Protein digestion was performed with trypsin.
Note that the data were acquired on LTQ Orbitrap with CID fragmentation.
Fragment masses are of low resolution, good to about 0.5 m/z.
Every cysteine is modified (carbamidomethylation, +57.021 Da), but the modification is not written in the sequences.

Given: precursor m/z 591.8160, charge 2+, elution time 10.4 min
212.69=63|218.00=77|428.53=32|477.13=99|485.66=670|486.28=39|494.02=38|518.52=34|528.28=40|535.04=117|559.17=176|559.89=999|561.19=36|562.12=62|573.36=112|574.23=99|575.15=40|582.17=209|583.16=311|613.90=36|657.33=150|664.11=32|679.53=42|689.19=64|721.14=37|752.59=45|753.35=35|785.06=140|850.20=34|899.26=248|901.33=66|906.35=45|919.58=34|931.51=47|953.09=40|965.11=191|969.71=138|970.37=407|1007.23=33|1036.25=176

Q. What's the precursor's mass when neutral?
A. The calculation (m/z − 1.00728) × 2 returns 1181.617 Da.

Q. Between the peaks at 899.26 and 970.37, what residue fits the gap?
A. Gap 71.11: alanine (A), residue mass 71.04.

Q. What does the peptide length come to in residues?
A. 10 residues long.

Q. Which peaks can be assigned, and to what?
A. y2 +AK (218.00); y4 +M[Oxidation]E (494.02); y5 +Y (657.33); y6 +K (785.06); y7 +N (899.26); y8 +A (970.37); y8^2 (485.66); y9^2 +V (535.04); b6 (689.19); b8 +M[Oxidation]E (965.11); b9 +A (1036.25)

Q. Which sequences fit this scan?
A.
#1 LVANKYM[Oxidation]EAK (confidence 0.99)

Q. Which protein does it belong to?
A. NADH:ubiquinone reductase (non-electrogenic) (C8U37_11119, A0A2T5IJB6), residues 283 to 292.

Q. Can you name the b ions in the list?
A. b6, b8 and b9.

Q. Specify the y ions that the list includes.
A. y2, y4, y5, y6, y7, y8 and y9.